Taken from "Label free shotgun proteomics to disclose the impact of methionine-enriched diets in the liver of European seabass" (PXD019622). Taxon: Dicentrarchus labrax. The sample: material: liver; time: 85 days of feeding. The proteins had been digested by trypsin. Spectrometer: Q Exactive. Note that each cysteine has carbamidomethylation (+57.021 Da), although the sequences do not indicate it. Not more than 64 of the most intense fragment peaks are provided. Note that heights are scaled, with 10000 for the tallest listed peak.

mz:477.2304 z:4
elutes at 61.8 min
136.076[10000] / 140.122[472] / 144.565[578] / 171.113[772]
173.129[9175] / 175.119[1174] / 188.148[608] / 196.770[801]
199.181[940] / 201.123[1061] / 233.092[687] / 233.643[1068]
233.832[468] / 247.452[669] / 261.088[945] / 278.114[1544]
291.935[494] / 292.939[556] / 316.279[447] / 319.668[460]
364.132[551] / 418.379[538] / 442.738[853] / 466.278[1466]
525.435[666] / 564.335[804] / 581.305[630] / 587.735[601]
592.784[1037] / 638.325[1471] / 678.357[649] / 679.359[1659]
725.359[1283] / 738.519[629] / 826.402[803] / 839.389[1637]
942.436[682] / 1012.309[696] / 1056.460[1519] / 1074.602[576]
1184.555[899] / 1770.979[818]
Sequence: SLYNMIKDDTSGDYKR
Posterior probability: 99%
Modifications: none | Elemental formula: C81H128N22O29S | Precursor error: -0.7 ppm | Bonds covered: 9 of 15 | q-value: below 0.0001 | Source protein: Annexin (anxa6, A0A8C4HR28) | Residues: 300-315 | Species: Dicentrarchus labrax | Order not fixed by the main ion series: S1-L2, Y3-I6, Y14-K15
What each peak is: 175.12 y1, 466.28 y3, 233.64 y3^2, 581.31 y4, 638.33 y5, 319.67 y5^2, 725.36 y6, 826.40 y7, 1056.46 y9, 1184.56 y10, 592.78 y10^2, 201.12 b2, 173.13 a2, 278.11 internal YN, 136.08 imm(Y)